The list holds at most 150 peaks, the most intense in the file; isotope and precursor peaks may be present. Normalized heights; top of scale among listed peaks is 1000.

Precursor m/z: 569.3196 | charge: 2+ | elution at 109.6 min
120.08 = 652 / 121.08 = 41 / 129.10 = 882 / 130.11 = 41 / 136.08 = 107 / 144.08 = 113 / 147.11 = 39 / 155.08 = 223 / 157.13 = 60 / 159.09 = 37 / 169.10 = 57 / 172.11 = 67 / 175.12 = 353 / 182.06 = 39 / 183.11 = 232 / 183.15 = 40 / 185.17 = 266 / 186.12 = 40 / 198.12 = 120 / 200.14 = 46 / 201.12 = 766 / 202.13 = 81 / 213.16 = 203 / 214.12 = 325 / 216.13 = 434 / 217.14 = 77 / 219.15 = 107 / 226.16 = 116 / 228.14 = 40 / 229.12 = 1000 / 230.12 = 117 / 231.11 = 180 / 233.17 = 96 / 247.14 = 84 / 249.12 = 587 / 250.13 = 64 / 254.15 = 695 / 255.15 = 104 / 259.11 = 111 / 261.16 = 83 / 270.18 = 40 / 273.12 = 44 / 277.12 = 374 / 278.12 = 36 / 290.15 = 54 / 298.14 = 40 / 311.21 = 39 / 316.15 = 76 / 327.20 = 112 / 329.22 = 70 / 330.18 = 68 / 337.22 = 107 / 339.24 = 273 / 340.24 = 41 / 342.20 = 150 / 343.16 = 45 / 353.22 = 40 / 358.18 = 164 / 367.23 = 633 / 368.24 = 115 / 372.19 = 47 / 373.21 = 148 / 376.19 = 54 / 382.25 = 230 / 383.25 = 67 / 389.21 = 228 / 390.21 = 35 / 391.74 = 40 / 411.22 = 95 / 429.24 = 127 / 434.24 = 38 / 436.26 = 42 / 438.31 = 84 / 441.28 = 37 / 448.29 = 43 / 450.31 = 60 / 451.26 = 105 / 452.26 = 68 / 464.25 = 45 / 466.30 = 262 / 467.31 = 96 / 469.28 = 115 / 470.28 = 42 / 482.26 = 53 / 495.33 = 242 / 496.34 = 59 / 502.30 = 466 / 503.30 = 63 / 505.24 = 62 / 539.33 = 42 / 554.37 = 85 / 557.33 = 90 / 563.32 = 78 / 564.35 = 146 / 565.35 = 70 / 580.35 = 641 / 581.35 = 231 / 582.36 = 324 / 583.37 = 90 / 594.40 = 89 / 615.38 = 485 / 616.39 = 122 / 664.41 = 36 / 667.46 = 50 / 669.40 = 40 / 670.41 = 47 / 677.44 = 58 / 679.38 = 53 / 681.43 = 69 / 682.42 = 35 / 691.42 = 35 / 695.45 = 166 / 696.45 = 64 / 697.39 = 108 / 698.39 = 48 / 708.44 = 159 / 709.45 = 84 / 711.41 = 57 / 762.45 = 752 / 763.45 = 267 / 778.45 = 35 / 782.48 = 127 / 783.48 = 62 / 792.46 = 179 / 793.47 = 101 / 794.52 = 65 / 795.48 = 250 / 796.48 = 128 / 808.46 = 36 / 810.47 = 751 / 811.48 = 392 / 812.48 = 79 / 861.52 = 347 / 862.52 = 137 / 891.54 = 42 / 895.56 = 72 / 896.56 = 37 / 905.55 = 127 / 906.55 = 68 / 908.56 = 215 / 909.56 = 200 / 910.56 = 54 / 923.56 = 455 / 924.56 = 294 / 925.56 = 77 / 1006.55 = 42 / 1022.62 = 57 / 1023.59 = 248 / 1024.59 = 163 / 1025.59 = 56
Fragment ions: 120.08 Imm-F, 121.08 Imm-F isotope, 175.12 y1, 249.12 a2, 250.13 a2 isotope, 259.11 b2-H2O, 273.12 y2-NH3, 277.12 b2, 278.12 b2 isotope, 290.15 y2, 358.18 b3-H2O, 372.19 y3-NH3, 376.19 b3, 389.21 y3, 390.21 y3 isotope, 502.30 y4, 503.30 y4 isotope, 505.24 b4-H2O, 615.38 y5, 616.39 y5 isotope, 762.45 y6, 763.45 y6 isotope, 861.52 y7, 862.52 y7 isotope
Candidates:
#1 EFVFLIVDR (0.99)
PTMs: none; Formula: C55H84N12O14; Theoretical neutral mass: 1136.6230 Da; Mass error: +1.5 ppm; Explained intensity: 23%; Cleavages seen: 7 of 8; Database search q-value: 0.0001; Taxon: Bombyx mori

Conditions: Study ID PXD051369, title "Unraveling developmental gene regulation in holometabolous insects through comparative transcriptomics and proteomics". Organism(s): Bombyx mori. Experimental condition: material: whole animal; time: egg, freshly laid (white); stage: egg. Peptides were generated by digestion with trypsin. The fragmentation method was HCD, and the measurements were made on Orbitrap Exploris 480.